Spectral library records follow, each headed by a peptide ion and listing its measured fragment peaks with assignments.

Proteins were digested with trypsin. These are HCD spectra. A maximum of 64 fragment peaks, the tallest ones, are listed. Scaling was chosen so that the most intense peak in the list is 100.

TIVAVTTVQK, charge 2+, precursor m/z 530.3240
[86.0961, 18%] [imm. L/I],
[101.0704, 24%] [imm. Q],
[102.0547, 6%],
[110.0713, 11%],
[128.1066, 9%],
[129.0655, 6%],
[129.1016, 20%] [y1-H2O],
[130.0861, 10%] [y1-NH3],
[136.0753, 8%],
[147.1122, 29%] [y1],
[155.0809, 21%],
[173.0916, 17%],
[175.1200, 10%],
[178.2435, 10%],
[178.2615, 14%],
[183.0760, 29%],
[187.1435, 100%] [a2],
[200.1023, 19%],
[200.1389, 6%],
[201.0866, 9%],
[201.1229, 10%],
[215.1385, 56%] [b2],
[218.1489, 24%],
[228.1348, 8%],
[239.1399, 7%],
[257.1415, 8%],
[258.1439, 14%] [y2-NH3],
[272.1710, 7%],
[275.1717, 8%] [y2],
[283.1398, 6%],
[285.1339, 34%],
[288.2043, 6%],
[297.1187, 9%],
[311.1344, 55%],
[314.2052, 7%] [b3],
[319.1975, 45%],
[319.9278, 6%],
[329.1439, 7%],
[410.2044, 10%],
[420.7512, 22%],
[421.2465, 12%],
[423.2486, 7%],
[432.2807, 29%],
[455.1818, 8%],
[475.2913, 7%] [y4],
[496.2126, 9%],
[503.2921, 8%],
[521.2887, 12%],
[521.7604, 7%],
[545.3643, 17%],
[576.3391, 15%] [y5],
[609.2993, 15%],
[659.4085, 28%],
[675.4033, 23%] [y6],
[690.3464, 17%],
[717.4227, 16%],
[730.4442, 58%],
[746.3057, 6%],
[746.4394, 35%] [y7],
[803.4406, 13%],
[841.4804, 12%],
[845.5070, 65%] [y8],
[858.4977, 16%],
[904.4885, 7%]
Chance of being right: 99%

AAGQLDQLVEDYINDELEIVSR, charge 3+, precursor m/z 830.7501
[120.0802, 28%],
[136.0753, 54%] [imm. Y],
[137.7716, 13%],
[154.1063, 15%],
[175.1192, 24%] [y1],
[178.2503, 65%],
[185.1290, 14%],
[187.1441, 26%],
[200.0399, 15%],
[200.1023, 20%] [b3],
[215.1383, 30%],
[244.0937, 18%] [internal DQ],
[262.1504, 36%] [y2],
[355.0681, 19%],
[357.1794, 18%] [internal QLD],
[368.7843, 19%],
[446.3377, 17%],
[474.3043, 23%] [y4],
[601.8336, 22%],
[603.3461, 33%] [y5],
[624.7910, 18%],
[667.1961, 18%],
[716.4337, 44%] [y6],
[740.2908, 19%],
[797.4116, 24%] [b8],
[803.3784, 18%],
[805.4399, 23%],
[845.4731, 30%] [y7],
[896.4698, 31%] [b9],
[960.4951, 41%] [y8],
[961.4979, 41%] [y8 iso1],
[1036.5375, 23%],
[1074.5411, 100%] [y9],
[1140.5483, 26%] [b11]
Chance of being right: 99%

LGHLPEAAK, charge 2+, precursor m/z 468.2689
[84.0803, 48%] [imm. K-NH3],
[86.0960, 61%] [imm. L/I],
[101.0708, 13%],
[110.0708, 44%] [imm. H],
[120.0814, 14%],
[129.1017, 72%] [y1-H2O],
[130.0853, 31%] [y1-NH3],
[136.0753, 20%],
[147.1123, 79%] [y1],
[161.1837, 10%],
[175.1182, 38%],
[178.2497, 13%],
[183.1493, 12%],
[193.0166, 11%],
[195.0877, 19%] [internal GH],
[201.1233, 26%] [y2-NH3],
[208.0711, 14%],
[218.1493, 23%] [y2],
[234.1443, 11%],
[244.4581, 9%],
[247.4243, 10%],
[251.1497, 28%] [internal HL],
[272.7900, 11%],
[289.1887, 18%] [y3],
[290.1589, 13%] [b3-H2O],
[297.0930, 11%],
[298.1405, 15%] [internal PEA],
[303.2141, 12%],
[308.1710, 87%] [b3],
[369.1745, 13%] [internal PEAA],
[383.2162, 83%] [y7++],
[387.1837, 11%],
[393.2589, 14%] [a4],
[405.8514, 11%],
[411.7288, 43%] [y8++],
[421.2563, 21%] [b4],
[425.6245, 11%],
[459.2509, 12%],
[460.7292, 17%],
[504.2729, 17%],
[515.2824, 100%] [y5],
[519.2921, 13%],
[619.3253, 12%],
[628.3663, 55%] [y6],
[629.3589, 19%],
[674.3204, 12%],
[705.3917, 13%],
[707.4053, 15%],
[718.3940, 16%] [b7],
[751.3422, 12%],
[805.4286, 23%] [y8-NH3]
Chance of being right: 99%

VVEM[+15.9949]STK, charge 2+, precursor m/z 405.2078
[72.0799, 66%] [imm. V],
[84.0809, 7%] [imm. K-NH3],
[84.9279, 6%],
[129.1018, 13%] [y1-H2O],
[147.1121, 13%] [y1],
[152.3150, 6%],
[158.0922, 12%],
[171.1478, 100%] [a2],
[175.1182, 75%],
[178.2708, 7%],
[199.1431, 19%] [b2],
[252.4738, 6%],
[273.1233, 6%],
[290.1452, 80%],
[291.1429, 6%],
[335.1897, 16%] [y3],
[387.1873, 12%],
[418.2318, 10%],
[482.2370, 10%],
[529.2621, 23%],
[547.2739, 49%],
[593.2592, 11%] [y5-H2O],
[611.2713, 60%] [y5],
[612.2832, 17%],
[646.3392, 35%] [y6-CH4SO],
[710.3348, 38%] [y6],
[711.3273, 11%]
Chance of being right: 99%

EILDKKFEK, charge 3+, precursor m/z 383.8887
[84.0442, 11%] [imm. E-H2O],
[84.0802, 19%] [imm. K-NH3],
[86.0959, 100%] [imm. L/I],
[101.0704, 6%],
[102.0547, 6%] [a1],
[110.0709, 11%],
[120.0804, 16%] [imm. F],
[128.1066, 9%],
[129.0652, 10%],
[129.1017, 80%] [y1-H2O],
[130.0856, 35%] [y1-NH3],
[136.0752, 30%],
[141.0655, 10%],
[143.0809, 11%],
[147.1121, 58%] [y1],
[157.1329, 28%],
[159.0766, 13%],
[173.1281, 10%],
[175.1188, 24%],
[178.2532, 17%],
[183.1130, 12%],
[184.1083, 8%],
[185.1279, 61%],
[187.1438, 8%],
[197.1277, 79%],
[199.1810, 13%],
[200.1018, 12%],
[201.1233, 17%],
[209.0916, 14%],
[215.1385, 32%] [a2],
[225.1222, 11%] [b2-H2O],
[226.1182, 27%],
[229.1176, 12%],
[237.1349, 21%],
[243.1338, 8%] [b2],
[244.1292, 12%],
[247.1076, 11%],
[251.1499, 7%],
[256.1660, 19%],
[260.1960, 33%],
[266.1579, 9%],
[270.1813, 9%],
[271.1390, 10%],
[286.1491, 14%],
[292.1295, 16%],
[320.1610, 11%],
[331.6959, 18%] [y5-NH3++],
[340.2089, 16%] [y5++],
[361.2455, 8%],
[370.2388, 8%],
[371.2319, 11%],
[397.7236, 38%] [y6++],
[407.1904, 7%],
[426.1286, 9%],
[454.2637, 12%] [y7++],
[505.3166, 8%],
[535.2485, 10%],
[551.3181, 63%] [y4],
[579.3530, 12%],
[679.4177, 21%] [y5],
[716.5899, 8%],
[776.4372, 9%] [y6-H2O],
[794.4390, 49%] [y6],
[1043.8097, 8%]
Chance of being right: 99%